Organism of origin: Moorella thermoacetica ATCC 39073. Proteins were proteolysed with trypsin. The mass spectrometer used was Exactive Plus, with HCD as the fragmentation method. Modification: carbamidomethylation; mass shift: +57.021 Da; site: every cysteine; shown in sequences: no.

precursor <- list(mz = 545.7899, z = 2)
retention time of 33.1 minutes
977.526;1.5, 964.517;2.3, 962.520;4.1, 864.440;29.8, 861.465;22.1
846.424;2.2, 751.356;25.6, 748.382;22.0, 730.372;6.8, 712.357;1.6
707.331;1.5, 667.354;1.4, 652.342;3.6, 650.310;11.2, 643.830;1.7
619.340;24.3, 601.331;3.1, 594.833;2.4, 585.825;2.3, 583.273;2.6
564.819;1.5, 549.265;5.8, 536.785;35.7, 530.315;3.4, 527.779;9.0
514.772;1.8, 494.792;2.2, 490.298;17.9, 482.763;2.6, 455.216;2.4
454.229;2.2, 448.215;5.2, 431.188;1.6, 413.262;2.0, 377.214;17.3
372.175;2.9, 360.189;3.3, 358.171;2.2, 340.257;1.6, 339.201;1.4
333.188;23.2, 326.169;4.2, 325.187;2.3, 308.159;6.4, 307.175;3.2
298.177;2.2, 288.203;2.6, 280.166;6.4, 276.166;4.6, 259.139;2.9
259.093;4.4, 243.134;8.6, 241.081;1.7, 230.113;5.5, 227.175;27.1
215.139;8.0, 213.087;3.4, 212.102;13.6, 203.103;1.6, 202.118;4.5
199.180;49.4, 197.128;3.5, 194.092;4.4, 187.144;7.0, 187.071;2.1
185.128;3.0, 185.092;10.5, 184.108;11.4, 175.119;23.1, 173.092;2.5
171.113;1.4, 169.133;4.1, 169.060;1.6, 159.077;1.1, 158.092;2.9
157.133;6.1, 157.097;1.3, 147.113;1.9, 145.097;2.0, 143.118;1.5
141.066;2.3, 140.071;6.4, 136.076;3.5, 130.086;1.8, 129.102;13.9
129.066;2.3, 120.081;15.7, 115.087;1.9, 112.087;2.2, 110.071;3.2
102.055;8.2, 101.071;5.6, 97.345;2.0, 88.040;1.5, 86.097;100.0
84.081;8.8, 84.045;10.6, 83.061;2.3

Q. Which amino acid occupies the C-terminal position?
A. R, arginine.

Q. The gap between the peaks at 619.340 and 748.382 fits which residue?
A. Measured gap 129.042 versus residue mass 129.043: a match to glutamate (E).

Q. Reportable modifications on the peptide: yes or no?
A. No, nothing to report.

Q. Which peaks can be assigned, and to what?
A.
- Imm-L/I, 86.097
- parent-H2O++, 536.785
- y5, 619.340
- y1, 175.119
- y7, 861.465
- y6, 748.382
- y4, 490.298
- y3, 377.214
- b2-H2O, 212.102
- Imm-E-H2O, 84.045
- internal TT-H2O, 185.092
- internal LE, 243.134
- Imm-E, 102.055
- internal TL, 215.139
- internal TL-CO, 187.144
- y6-H2O, 730.372
- a1, 101.071
- b2, 230.113
- y2, 276.166
- a2, 202.118
- internal EE, 259.093
- b3-NH3, 326.169
- y8, 962.520
- internal TL-H2O, 197.128
- b2-NH3, 213.087
- y3-NH3, 360.189
- y5-H2O, 601.331
- y1-NH3, 158.092
- y2-NH3, 259.139
- internal LEE, 372.175
- b5-H2O, 583.273
- b4-NH3, 455.216
- b3-H2O, 325.187
- Imm-R-NH3, 112.087
- b4-H2O, 454.229
- internal EE-H2O, 241.081
- internal TT, 203.103

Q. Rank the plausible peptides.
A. QTLEEITTR - firm

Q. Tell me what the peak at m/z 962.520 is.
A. Assignment for m/z 962.520: y8, i.e. the last 8 residues (TLEEITTR), charge 1+.

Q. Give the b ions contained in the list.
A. b2.